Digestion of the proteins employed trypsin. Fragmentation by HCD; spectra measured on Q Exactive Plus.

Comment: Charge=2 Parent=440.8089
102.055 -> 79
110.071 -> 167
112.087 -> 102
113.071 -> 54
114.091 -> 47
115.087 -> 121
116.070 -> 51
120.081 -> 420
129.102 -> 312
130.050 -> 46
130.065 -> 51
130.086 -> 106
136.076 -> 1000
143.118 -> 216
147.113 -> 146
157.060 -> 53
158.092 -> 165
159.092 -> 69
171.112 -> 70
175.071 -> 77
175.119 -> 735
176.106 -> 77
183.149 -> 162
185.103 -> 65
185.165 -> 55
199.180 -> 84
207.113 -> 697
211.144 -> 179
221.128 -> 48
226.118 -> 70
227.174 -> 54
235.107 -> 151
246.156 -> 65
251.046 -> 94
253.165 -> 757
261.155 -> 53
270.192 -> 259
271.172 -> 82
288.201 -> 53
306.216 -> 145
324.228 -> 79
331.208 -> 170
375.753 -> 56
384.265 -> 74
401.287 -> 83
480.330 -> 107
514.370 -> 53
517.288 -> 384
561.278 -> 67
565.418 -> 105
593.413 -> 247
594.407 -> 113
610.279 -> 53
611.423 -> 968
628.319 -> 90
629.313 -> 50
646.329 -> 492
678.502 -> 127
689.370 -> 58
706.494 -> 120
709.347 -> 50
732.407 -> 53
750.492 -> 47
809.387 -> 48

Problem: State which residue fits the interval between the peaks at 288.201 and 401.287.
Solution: Measured gap 113.086 versus residue mass 113.084: a match to leucine or isoleucine (L/I).

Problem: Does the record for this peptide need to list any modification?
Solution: None to report.

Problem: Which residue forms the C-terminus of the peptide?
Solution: Residue: arginine (R).

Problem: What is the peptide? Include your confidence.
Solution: LRPIILR 0.98

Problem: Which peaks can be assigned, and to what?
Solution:
m/z 112.087: immonium R-NH3
m/z 158.092: y1-NH3
m/z 175.119: y1
m/z 253.165: b2-NH3
m/z 270.192: b2
m/z 288.201: y2
m/z 306.216: y5(2+)
m/z 324.228: int(PII)
m/z 375.753: y6-NH3(2+)
m/z 384.265: y6(2+)
m/z 401.287: y3
m/z 480.330: b4
m/z 514.370: y4
m/z 565.418: a5
m/z 593.413: b5
m/z 611.423: y5
m/z 678.502: a6
m/z 706.494: b6
m/z 750.492: y6-NH3

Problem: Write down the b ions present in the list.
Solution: b2, b4, b5 and b6.

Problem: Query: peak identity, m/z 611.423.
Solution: At m/z 611.423: y5, corresponding to the last 5 residues (PIILR), charge 1+.